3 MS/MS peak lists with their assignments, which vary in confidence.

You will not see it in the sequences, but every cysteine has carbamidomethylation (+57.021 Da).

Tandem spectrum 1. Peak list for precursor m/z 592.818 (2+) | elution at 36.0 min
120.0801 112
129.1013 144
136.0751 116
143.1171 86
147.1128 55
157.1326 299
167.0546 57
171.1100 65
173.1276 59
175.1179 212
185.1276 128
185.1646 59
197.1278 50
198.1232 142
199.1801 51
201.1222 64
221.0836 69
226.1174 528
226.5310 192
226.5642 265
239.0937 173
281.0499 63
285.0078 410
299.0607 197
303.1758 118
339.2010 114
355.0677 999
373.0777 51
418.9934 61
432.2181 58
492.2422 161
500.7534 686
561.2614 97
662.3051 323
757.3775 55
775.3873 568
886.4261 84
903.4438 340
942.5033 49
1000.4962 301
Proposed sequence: no peptide assigned

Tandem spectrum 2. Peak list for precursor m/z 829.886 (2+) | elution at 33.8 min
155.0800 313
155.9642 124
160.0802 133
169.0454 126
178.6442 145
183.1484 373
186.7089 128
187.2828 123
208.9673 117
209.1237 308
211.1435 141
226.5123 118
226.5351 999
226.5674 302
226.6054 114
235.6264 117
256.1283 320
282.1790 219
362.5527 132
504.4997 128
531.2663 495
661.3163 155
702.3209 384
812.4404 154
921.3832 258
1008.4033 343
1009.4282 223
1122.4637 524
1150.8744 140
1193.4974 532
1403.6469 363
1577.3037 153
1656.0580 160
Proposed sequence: GPTPLANSCTEPCVR
Estimated confidence: strong, 90%
Alternative assignments: none found
Modifications: only the fixed ones
Backbone bonds with an ion: 6 of 14
Matched peaks:
531.2663: y4
921.3832: y7
1122.4637: y9
1193.4974: y10
1403.6469: y12
702.3209: y12++
155.0800: b2
256.1283: b3
282.1790: internal PLA

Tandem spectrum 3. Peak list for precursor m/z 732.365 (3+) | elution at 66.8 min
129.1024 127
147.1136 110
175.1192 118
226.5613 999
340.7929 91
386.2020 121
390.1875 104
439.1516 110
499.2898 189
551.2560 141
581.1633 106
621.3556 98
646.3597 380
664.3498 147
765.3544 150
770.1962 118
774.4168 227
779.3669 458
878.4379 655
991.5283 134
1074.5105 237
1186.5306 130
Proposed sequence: LPFQ[Deamidated]TQDLMELVHCHVAR
Estimated confidence: very weak, 20%
Alternative assignments: LPFQTQ[Deamidated]DLMELVHCHVAR [very weak, 20%]; LPFQTQDLMELVHCHVAR via the M+1 peak [very weak, 20%]
Either deamidation, or the instrument picked a heavier isotope.
Matched peaks under the best match:
175.1192: y1
779.3669: y6
390.1875: y6++
878.4379: y7
991.5283: y8
1186.5306: b10-H2O

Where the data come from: The peptides come from proteins digested with trypsin. Spectra were acquired by HCD fragmentation; the instrument was Orbitrap Exploris 480.